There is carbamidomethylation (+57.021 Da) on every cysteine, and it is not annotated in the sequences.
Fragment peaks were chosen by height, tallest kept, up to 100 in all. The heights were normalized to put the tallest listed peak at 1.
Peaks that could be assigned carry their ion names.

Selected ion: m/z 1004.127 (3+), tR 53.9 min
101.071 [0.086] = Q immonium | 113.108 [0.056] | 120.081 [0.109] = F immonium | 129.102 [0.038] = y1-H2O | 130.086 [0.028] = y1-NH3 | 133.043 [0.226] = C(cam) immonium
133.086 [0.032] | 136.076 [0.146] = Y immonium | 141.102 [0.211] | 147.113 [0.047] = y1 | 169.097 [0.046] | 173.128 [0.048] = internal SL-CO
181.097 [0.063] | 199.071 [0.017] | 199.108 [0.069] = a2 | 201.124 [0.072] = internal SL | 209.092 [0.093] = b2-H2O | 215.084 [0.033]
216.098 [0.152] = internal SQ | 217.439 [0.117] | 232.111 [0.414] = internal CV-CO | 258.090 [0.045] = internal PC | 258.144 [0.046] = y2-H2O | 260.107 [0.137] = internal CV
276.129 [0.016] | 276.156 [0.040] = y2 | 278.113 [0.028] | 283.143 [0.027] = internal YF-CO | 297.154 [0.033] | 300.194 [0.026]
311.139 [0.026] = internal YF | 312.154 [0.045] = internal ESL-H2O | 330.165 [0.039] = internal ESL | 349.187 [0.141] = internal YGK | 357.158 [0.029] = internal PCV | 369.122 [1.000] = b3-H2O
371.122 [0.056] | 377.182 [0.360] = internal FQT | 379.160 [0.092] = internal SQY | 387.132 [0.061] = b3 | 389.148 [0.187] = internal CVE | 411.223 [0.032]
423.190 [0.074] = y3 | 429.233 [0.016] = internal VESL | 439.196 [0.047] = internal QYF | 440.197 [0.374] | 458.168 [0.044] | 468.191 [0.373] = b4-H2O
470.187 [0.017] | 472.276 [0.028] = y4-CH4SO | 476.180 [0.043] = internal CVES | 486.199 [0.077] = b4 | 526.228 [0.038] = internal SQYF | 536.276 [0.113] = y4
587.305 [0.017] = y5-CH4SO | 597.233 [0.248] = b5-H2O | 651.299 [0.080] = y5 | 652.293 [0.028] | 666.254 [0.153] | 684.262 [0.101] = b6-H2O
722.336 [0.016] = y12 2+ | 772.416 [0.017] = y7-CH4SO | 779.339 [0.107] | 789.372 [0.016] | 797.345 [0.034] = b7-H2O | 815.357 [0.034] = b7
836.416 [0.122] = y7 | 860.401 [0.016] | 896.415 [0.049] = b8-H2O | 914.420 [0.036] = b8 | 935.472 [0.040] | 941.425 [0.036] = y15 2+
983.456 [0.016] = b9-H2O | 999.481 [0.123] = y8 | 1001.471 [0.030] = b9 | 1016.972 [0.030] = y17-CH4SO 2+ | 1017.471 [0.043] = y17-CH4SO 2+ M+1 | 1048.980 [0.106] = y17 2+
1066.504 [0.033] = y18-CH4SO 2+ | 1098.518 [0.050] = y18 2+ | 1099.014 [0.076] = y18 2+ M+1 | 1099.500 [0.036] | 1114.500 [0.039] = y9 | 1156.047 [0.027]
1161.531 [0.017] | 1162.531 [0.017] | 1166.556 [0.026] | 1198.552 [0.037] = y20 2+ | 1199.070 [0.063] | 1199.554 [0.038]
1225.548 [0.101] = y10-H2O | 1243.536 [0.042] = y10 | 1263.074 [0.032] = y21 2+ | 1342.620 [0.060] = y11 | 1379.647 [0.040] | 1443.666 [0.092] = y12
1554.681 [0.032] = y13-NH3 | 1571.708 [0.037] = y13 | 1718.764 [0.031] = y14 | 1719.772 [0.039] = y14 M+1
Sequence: EPCVESLVSQYFQTVT[+27.9949]DYGKDLM[+15.9949]EK (0.90)
Mods: formylation on T16 and oxidation on M23
Formula: C131H200N30O47S2
Intensity explained: 78%
Backbone bonds with an ion: 20 of 24
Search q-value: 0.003

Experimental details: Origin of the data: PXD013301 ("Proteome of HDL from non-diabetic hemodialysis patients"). The sample under study is from Homo sapiens. Conditions of this sample: material: HDL from plasma; clinical group: healthy control (potential kidney donor). Cleavage enzyme: trypsin. The instrument in this experiment was Q Exactive.